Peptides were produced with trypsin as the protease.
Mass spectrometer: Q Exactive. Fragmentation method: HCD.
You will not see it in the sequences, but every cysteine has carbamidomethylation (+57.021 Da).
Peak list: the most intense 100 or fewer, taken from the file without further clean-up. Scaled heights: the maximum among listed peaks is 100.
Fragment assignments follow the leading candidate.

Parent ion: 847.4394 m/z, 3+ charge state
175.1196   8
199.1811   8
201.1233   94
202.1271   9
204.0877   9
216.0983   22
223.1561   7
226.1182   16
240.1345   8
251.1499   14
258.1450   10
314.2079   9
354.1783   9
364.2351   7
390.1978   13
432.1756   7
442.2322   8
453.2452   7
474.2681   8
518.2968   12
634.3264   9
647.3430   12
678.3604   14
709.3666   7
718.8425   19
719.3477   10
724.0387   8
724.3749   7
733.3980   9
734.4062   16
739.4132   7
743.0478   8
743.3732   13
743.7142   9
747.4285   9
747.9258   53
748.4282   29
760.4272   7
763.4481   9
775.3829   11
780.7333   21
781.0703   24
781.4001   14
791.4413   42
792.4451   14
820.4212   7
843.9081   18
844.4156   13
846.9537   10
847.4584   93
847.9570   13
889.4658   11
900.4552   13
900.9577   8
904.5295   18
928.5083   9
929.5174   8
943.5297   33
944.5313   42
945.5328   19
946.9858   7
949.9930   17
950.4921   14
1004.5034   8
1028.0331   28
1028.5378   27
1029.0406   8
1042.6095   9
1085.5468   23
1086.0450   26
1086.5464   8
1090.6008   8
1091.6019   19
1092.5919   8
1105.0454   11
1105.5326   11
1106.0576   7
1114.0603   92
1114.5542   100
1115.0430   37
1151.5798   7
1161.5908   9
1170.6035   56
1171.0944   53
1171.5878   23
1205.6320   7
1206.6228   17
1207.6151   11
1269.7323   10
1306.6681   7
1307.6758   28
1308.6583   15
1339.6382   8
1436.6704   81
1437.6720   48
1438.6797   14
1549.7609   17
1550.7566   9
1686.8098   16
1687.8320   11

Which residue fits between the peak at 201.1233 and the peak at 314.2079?
The distance between the peaks is 113.0846, which fits the residue mass of leucine or isoleucine (L/I), 113.0841.

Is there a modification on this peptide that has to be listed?
Yes. To be listed: deamidation on N5.

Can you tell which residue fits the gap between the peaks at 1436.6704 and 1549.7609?
For a gap of 113.0905, the match is leucine or isoleucine (L/I), with residue mass 113.0841.

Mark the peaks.
* 1114.5542 = y20++ 13C
* 201.1233 = b2
* 1114.0603 = y20++
* 1436.6704 = y12
* 1170.6035 = y21++
* 1437.6720 = y12 13C
* 1028.0331 = y18++
* 1028.5378 = y18++ 13C
* 1086.0450 = y19++ 13C
* 781.0703 = y21+++ 13C
* 1085.5468 = y19++
* 780.7333 = y21+++
* 718.8425 = y12++
* 843.9081 = y14++
* 949.9930 = y16++
* 1549.7609 = y13
* 1686.8098 = y14
* 1438.6797 = y12 13C2
* 950.4921 = y16++ 13C
* 251.1499 = internal IH
* 781.4001 = y21+++ 13C2
* 844.4156 = y14++ 13C
* 390.1978 = y3
* 900.4552 = y15++
* 518.2968 = y4
* 647.3430 = y5
* 889.4658 = y7
* 1105.5326 = y20-NH3++
* 775.3829 = y13++
* 1105.0454 = y20-H2O++
* 258.1450 = y2-H2O
* 719.3477 = y12++ 13C
* 1161.5908 = y21-H2O++
* 314.2079 = b3
* 202.1271 = b2 13C
* 1550.7566 = y13 13C
* 1086.5464 = y19++ 13C2
* 1004.5034 = y8
* 1029.0406 = y18++ 13C2
* 743.0478 = y20+++
* 900.9577 = y15++ 13C
* 1339.6382 = y11
* 1151.5798 = y9
* 223.1561 = internal IH-CO
* 364.2351 = internal IHL
* 760.4272 = y6

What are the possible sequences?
{"SIIGN(+0.98)GVVIHLPGMFDEIEKNEK": 0.99}